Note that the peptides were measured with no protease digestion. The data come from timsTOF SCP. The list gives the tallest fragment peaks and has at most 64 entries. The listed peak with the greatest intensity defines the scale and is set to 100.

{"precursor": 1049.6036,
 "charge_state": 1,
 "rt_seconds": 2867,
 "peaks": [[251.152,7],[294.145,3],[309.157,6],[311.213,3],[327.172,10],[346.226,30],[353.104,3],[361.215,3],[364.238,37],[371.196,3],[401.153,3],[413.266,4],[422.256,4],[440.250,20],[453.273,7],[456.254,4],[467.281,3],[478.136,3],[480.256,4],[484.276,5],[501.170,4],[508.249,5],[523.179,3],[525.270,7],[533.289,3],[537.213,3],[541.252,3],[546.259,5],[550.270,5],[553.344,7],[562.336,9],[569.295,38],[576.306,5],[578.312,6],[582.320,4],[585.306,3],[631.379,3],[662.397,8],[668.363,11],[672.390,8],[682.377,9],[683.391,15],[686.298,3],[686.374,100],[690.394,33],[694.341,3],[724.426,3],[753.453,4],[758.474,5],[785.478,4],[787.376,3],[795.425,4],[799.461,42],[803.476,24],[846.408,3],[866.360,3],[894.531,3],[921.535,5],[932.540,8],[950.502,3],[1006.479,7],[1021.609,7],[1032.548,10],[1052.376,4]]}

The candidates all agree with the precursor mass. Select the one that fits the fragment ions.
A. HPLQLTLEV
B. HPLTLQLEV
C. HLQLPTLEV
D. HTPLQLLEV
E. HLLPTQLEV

Option E.

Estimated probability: 0.99
Interpreted peaks: b2+ = 251.15, internal-PTQ-H2O = 309.16, internal-PTQ = 327.17, b3+ = 364.24, internal-QLE = 371.20, internal-LPTQ = 440.25, b5+ = 562.34, internal-PTQLE = 569.30, a6+ = 662.40, y6-H2O+ = 668.36, b6-H2O+ = 672.39, y6+ = 686.37, b6+ = 690.39, b7-H2O+ = 785.48, y7+ = 799.46, b7+ = 803.48, y8-H2O+ = 894.53, b8+ = 932.54